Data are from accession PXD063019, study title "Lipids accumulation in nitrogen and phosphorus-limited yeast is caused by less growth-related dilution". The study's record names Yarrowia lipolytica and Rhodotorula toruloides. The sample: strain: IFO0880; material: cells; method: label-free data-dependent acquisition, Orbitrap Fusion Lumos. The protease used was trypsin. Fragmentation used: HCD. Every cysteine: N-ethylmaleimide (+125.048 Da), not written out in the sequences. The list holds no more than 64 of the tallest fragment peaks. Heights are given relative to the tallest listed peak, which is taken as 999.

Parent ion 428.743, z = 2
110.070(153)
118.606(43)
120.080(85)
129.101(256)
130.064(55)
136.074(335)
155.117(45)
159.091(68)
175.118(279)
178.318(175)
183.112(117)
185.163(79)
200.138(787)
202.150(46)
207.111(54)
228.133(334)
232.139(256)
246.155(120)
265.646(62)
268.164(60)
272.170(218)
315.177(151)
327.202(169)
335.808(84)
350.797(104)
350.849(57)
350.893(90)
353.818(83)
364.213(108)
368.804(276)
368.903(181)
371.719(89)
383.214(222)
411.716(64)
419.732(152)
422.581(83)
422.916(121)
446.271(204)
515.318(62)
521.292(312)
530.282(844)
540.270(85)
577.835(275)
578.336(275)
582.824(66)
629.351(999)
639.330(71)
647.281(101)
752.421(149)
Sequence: NLVFHAR
Probability correct: 99%
Also possible: n/a
Modifications: none; Chemical formula: C39H61N13O9; Theoretical neutral mass: 855.4715 Da; Share of listed intensity explained: 49%; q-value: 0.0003; Precursor neutral mass: 855.471 Da
Peak identities: [(110.07, "imm(H)"), (120.08, "imm(F)"), (175.12, "y(1)"), (200.14, "a(2)"), (228.13, "b(2)"), (246.16, "y(2)"), (265.65, "y(4)²⁺"), (315.18, "y(5)²⁺"), (327.20, "b(3)"), (371.72, "y(6)²⁺"), (383.21, "y(3)"), (419.73, "p-H2O²⁺"), (530.28, "y(4)"), (629.35, "y(5)")]